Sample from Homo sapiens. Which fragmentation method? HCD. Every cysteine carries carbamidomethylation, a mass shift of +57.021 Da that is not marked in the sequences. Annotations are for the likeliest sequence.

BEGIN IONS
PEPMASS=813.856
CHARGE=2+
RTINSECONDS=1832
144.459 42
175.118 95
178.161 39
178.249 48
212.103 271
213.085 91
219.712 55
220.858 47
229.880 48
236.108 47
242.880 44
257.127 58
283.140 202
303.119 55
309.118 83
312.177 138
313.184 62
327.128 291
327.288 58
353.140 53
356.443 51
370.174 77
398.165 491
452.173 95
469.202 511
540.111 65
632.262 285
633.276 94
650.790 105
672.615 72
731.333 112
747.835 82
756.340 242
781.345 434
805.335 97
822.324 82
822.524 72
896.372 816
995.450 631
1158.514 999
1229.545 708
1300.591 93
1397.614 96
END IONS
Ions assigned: y1 175.118 | int PN 212.103 | b2 213.085 | int PNA 283.140 | b3-H2O 309.118 | y2 312.177 | b3 327.128 | b4 398.165 | b5-NH3 452.173 | b5 469.202 | b6 632.262 | y5-NH3 633.276 | y11(2+) 650.790 | b7 731.333 | y13-NH3(2+) 747.835 | y13(2+) 756.340 | y6 781.345 | precursor-NH3(2+) 805.335 | y7 896.372 | y8 995.450 | y9 1158.514 | y10 1229.545 | y11 1300.591 | y12-NH3 1397.614
Sequence: DPNAAYVN[+0.9840]MSNHHR
Certainty: 98%
Competing matches: n/a
Chemical formula: C67H99N23O23S | Theoretical neutral mass: 1625.7005 Da | Bonds covered: 10 of 13 | Source protein: Corticosteroid-binding globulin (SERPINA6, P08185) | Protein's organism: Homo sapiens | Measured neutral mass: 1625.697 Da